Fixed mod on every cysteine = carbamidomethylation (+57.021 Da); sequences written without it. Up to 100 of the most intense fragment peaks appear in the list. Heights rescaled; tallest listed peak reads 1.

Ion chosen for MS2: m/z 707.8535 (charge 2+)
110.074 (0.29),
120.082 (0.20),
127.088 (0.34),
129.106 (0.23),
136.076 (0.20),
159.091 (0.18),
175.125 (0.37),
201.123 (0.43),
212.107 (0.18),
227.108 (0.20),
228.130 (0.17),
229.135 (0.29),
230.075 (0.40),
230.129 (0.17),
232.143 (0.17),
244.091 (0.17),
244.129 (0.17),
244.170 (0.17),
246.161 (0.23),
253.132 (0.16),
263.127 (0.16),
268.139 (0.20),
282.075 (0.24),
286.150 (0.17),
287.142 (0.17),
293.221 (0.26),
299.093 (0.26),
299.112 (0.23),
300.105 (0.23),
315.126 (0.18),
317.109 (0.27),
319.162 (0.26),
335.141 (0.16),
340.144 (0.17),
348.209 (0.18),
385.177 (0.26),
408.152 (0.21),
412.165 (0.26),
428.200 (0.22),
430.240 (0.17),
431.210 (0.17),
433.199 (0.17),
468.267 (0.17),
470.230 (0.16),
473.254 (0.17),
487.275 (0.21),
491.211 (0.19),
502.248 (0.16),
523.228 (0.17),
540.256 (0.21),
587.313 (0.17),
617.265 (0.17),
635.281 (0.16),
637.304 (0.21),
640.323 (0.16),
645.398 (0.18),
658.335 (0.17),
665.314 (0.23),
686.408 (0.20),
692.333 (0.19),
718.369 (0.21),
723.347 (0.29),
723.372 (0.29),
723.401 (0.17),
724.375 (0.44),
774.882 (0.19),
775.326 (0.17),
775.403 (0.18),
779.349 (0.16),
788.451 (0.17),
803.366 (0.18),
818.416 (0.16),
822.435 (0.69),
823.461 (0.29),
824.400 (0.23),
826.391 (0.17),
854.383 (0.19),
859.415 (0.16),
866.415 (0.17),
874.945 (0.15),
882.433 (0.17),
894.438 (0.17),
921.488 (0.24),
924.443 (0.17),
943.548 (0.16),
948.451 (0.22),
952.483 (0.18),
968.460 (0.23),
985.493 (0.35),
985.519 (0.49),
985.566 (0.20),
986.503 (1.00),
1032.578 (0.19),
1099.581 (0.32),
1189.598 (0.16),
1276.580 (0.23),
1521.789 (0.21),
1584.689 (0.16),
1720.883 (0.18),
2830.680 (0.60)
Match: DNSIYVYNVTAR, probability 90%
Elemental formula: C62H95N17O21; Calculated monoisotopic mass: 1413.6888 Da; Share of listed intensity explained: 13%; Bonds covered: 6 of 11; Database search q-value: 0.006; Protein match: Echinoderm microtubule-associated protein-like 1 (TcWFU_008864, A0ABR4QIP1); Residues whose order the peaks leave open: D1-N2, Y7-T10, A11-R12
Labelled peaks: 822.435 y7, 985.519 y8, 230.075 b2, 723.372 y6, 317.109 b3, 299.093 b3-H2O, 246.161 y2, 136.076 Imm-Y, 692.333 b6

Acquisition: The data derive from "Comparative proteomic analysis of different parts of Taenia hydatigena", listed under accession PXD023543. The sample material stems from Taenia hydatigena. enzyme=trypsin. The data come from TripleTOF 5600.